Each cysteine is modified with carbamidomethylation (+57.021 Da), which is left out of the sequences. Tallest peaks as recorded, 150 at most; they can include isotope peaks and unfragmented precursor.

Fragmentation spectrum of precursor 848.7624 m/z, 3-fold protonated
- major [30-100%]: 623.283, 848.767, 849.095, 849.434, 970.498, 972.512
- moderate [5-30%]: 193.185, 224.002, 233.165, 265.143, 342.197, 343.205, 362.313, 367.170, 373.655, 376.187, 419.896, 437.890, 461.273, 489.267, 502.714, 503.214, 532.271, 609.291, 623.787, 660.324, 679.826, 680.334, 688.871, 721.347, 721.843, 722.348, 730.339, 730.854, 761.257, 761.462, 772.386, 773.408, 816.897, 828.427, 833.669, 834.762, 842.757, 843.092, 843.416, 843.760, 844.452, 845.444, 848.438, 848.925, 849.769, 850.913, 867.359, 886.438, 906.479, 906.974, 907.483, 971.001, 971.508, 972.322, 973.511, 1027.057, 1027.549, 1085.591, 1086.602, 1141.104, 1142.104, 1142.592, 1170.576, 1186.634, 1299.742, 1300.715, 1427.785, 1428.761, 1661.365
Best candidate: (+43.01)-VSHEENQHLQLTIQALQDELR (confidence 99%)
Theoretical neutral mass: 2543.2728 Da
Share of listed intensity explained: 60%
Cleavages seen: 12 of 20
Protein's organism: Homo sapiens
Observed mass: 2543.265 Da
Peak assignments: 849.10: p(3+)+i | 848.77: p(3+) | 849.43: p(3+)+2i | 623.28: b10(2+) | 972.51: y8 | 844.45: y7 | 1186.63: y10 | 849.77: p(3+)+3i | 721.35: b12-H2O(2+) | 886.44: b15(2+) | 502.71: b8(2+) | 1085.59: y9 | 679.83: b11(2+) | 623.79: b10(2+)+i | 773.41: y6 | 850.91: b14(2+) | 973.51: y8+i | 843.09: p-H2O(3+)+i | 842.76: p-H2O(3+) | 730.34: b12(2+) | 867.36: b7 | 680.33: b11(2+)+i | 1427.79: y12 | 722.35: b12-H2O(2+)+2i | 1299.74: y11 | 503.21: b8(2+)+i | 721.84: b12-H2O(2+)+i | 660.32: y5 | 1086.60: y9+i | 532.27: y4 | 367.17: b3

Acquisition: The sample was sourced from Homo sapiens. Sample details: strain: U2OS; extract: His10-SUMO-2 conjugate purification (denaturing). Digested with trypsin. Peptides were fragmented with HCD.